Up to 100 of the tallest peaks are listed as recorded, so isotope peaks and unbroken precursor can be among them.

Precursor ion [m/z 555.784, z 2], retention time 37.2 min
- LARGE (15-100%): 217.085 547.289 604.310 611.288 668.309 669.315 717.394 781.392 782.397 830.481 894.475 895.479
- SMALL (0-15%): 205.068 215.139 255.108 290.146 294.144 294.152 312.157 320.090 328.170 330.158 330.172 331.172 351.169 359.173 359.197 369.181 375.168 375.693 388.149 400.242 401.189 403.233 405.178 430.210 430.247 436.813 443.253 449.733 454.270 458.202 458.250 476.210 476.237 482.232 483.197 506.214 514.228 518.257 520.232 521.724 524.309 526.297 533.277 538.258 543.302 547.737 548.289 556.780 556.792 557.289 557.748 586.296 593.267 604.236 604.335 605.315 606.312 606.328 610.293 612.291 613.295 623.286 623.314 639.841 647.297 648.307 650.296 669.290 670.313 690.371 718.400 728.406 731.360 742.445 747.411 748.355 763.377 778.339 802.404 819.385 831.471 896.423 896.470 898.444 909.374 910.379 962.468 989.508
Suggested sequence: SELLGPYGM[+15.9949]K
Match probability: 0.99
Modifications: oxidation on M9
Chemical formula: C49H79N11O16S
Monoisotopic mass: 1109.5427 Da
Protein match: Nck-associated protein 1 (NCKAP1, Q9Y2A7)
Order not shown by the fragments: S1-E2, M9-K10
Marked peaks: 294.152 y2, 351.169 y3, 514.228 y4, 611.288 y5, 668.309 y6, 781.392 y7, 894.475 y8, 217.085 b2, 330.172 b3, 443.253 b4, 547.289 y5-CH4SO, 604.310 y6-CH4SO, 717.394 y7-CH4SO, 830.481 y8-CH4SO, 312.157 b3-H2O, 375.168 int GPYG, 548.289 y5-CH4SO iso1, 605.315 y6-CH4SO iso1, 612.291 y5 iso1, 613.295 y5 iso2, 669.315 y6 iso1, 670.313 y6 iso2, 718.400 y7-CH4SO iso1, 782.397 y7 iso1, 895.479 y8 iso1

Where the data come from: Organism of origin: Homo sapiens. Cleavage enzyme: trypsin. Instrument for these spectra: timsTOF Pro.